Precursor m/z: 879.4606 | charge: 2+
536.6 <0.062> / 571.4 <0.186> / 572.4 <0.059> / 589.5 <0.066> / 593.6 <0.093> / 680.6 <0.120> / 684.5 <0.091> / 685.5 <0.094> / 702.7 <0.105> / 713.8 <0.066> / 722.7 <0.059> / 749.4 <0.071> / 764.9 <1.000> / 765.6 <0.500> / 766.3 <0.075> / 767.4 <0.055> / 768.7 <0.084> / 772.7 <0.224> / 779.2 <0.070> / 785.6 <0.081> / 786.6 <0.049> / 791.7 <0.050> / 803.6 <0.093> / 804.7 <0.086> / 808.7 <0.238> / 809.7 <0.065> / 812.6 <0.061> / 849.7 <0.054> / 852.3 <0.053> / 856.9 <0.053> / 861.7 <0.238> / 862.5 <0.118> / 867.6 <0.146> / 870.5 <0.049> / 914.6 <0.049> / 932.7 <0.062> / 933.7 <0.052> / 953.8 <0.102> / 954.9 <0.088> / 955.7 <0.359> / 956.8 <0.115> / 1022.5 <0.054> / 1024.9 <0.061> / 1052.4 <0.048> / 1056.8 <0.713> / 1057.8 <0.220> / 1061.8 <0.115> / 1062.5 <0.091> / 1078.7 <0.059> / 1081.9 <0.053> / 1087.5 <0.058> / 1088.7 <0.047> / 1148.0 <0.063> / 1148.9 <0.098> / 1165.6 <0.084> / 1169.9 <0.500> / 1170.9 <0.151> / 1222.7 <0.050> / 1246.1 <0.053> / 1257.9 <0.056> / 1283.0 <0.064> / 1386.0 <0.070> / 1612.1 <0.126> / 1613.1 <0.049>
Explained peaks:
y9: 1056.8
y10: 1169.9
y8: 955.7
y7: 808.7
y9 13C: 1057.8
b5-H2O: 571.4
y10 13C: 1170.9
b14 or y14-NH3: 1612.1
y6: 680.6
b9-NH3: 1061.8
y8 13C: 956.8
b6: 702.7
b6-NH3: 685.5
y5: 593.6
b7: 803.6
b6-H2O: 684.5
b10: 1165.6
b7-H2O: 785.6
b5: 589.5
y7 13C: 809.7
y11: 1283.0
y4: 536.6
b8-H2O: 932.7
b9: 1078.7
b11: 1222.7
Candidate: EMTNLLTFQSGYLIK
P(correct): 99%
Alternatives: none
PTMs: none
Share of listed intensity explained: 48%
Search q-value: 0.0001
Organism: Selaginella moellendorffii
Precursor neutral mass: 1756.907 Da
Residues the ladder does not order: E1-N4, Y12-K15

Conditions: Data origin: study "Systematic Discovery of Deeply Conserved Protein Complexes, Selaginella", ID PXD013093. Sample from Selaginella moellendorffii. Protease used: trypsin. Tandem mass spectra were obtained on Orbitrap Fusion Lumos. Fragments were measured at unit resolution, so match them within 0.5 m/z.